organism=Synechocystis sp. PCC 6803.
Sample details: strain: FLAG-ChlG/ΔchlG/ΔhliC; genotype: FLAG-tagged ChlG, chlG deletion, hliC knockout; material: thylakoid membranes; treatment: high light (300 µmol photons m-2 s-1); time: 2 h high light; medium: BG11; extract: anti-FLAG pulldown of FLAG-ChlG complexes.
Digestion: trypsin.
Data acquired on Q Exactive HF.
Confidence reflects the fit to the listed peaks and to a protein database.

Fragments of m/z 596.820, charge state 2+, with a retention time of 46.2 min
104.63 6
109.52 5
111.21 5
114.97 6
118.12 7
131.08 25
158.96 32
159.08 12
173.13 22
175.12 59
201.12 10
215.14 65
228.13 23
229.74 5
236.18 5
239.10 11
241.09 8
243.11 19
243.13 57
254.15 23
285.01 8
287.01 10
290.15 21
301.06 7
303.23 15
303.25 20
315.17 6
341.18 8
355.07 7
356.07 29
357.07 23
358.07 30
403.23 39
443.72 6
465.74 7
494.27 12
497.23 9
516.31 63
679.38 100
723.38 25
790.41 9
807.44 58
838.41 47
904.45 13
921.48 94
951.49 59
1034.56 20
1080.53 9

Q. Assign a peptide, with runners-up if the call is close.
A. ASLNQYLIDR
Confidence: 99%
Other candidates: n/a

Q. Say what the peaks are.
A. 131.08: a2; 159.08: b2; 173.13: int(SL-CO); 175.12: y1; 201.12: int(SL); 228.13: int(LN); 243.11: int(NQ); 254.15: b3-H2O; 290.15: y2; 315.17: int(SLN); 403.23: y3; 497.23: b5-NH3; 516.31: y4; 679.38: y5; 790.41: b7; 807.44: y6; 904.45: y7-NH3; 921.48: y7; 1034.56: y8

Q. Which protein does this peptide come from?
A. Penicillin-binding protein 4 (pbp, P74200), residues 23 to 32.